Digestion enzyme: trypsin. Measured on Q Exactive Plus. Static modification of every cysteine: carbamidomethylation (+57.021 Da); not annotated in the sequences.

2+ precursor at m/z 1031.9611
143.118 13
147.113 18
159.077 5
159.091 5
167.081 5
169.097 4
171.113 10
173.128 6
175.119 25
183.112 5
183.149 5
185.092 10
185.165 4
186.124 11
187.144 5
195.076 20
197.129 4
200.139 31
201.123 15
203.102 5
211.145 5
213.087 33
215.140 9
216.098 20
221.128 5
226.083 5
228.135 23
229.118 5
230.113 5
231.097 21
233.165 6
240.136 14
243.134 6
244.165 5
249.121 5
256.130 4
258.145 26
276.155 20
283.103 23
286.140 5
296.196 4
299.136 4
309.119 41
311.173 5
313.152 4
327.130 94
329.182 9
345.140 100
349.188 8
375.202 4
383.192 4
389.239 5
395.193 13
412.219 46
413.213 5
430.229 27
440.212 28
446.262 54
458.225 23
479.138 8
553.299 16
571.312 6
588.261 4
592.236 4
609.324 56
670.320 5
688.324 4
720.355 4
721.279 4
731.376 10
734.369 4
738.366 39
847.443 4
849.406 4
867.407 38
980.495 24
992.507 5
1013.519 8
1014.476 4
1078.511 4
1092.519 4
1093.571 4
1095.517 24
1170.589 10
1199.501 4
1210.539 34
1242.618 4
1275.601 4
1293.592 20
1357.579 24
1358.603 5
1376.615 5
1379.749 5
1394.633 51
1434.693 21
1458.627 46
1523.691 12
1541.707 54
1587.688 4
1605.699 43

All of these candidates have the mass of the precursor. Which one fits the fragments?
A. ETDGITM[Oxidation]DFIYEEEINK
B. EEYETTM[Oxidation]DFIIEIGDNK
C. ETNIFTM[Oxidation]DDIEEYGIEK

C, sequence ETNIFTM[Oxidation]DDIEEYGIEK.

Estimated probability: 99%
Marked peaks: 143.118 [internal GI-CO]; 147.113 [y1]; 171.113 [internal GI]; 200.139 [internal NI-CO]; 201.123 [internal DI-CO]; 203.102 [a2]; 213.087 [b2-H2O]; 215.140 [internal IE-CO]; 216.098 [internal TN]; 221.128 [internal FT-CO]; 228.135 [internal NI]; 229.118 [internal DI]; 231.097 [b2]; 243.134 [internal IE]; 249.121 [internal FT]; 258.145 [y2-H2O]; 276.155 [y2]; 311.173 [internal TNI-H2O]; 327.130 [b3-H2O]; 329.182 [internal TNI]; 345.140 [b3]; 375.202 [internal NIF]; 389.239 [y3]; 430.229 [a4]; 440.212 [b4-H2O]; 446.262 [y4]; 458.225 [b4]; 588.261 [b5-NH3]; 609.324 [y5]; 688.324 [b6-H2O]; 720.355 [y6-H2O]; 738.366 [y6]; 849.406 [y7-H2O]; 867.407 [y7]; 980.495 [y8]; 1095.517 [y9]; 1210.539 [y10]; 1293.592 [y11-CH4SO]; 1357.579 [y11]; 1394.633 [y12-CH4SO]; 1458.627 [y12]; 1541.707 [y13-CH4SO]; 1587.688 [y13-H2O]; 1605.699 [y13]